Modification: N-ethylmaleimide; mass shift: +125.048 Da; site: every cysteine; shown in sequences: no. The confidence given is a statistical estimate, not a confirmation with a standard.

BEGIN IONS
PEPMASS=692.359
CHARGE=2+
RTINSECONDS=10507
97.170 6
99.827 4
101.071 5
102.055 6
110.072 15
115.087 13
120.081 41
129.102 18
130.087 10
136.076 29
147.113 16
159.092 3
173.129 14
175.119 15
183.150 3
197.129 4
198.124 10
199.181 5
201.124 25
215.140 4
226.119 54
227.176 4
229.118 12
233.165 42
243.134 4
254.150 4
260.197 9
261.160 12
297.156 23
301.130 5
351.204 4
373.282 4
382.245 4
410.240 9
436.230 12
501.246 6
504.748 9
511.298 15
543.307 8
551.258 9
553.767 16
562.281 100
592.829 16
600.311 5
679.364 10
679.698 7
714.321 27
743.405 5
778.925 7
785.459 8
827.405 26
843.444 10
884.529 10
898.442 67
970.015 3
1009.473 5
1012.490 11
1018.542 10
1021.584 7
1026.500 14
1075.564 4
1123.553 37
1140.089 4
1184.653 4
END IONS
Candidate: FLPQALYDNFR (99%)
Theoretical neutral mass: 1382.6983 Da
Intensity explained: 62%
From protein: SD16537p (rictor, Q7YU91)
Residues whose order the peaks leave open: F1-L2, N9-F10
Peak identities: {"175.119": "y(1)+ +R", "436.230": "y(3)+ +NF", "551.258": "y(4)+ +D", "714.321": "y(5)+ +Y", "827.405": "y(6)+ +L", "898.442": "y(7)+ +A", "1026.500": "y(8)+ +Q", "1123.553": "y(9)+ +P", "562.281": "y(9)++", "261.160": "b(2)+ +FL", "1009.473": "y(8)-NH3+", "504.748": "y(8)-H2O++", "553.767": "y(9)-NH3++", "233.165": "a(2)+", "198.124": "internal PQ-CO", "226.119": "internal PQ", "297.156": "internal PQA", "410.240": "internal LPQA", "101.071": "imm Q", "120.081": "imm F", "136.076": "imm Y"}
Further peaks fit a co-eluting peptide: SLYHVCALLLK (2+), giving y(1)+ 147.113, b(2)+ 201.124, y(2)+ 260.197, y(3)+ 373.282, b(4)+ 501.246, b(5)+ 600.311, y(6)+ 785.459, y(7)+ 884.529, b(8)+ 1012.490, y(8)+ 1021.584, y(9)+ 1184.653

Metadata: The material is from Drosophila melanogaster. Experimental condition: strain: S2R+; material: cells; genotype: control knockdown (lacZ dsRNA). Protein digestion was performed with trypsin. Instrument: Q Exactive Plus, HCD.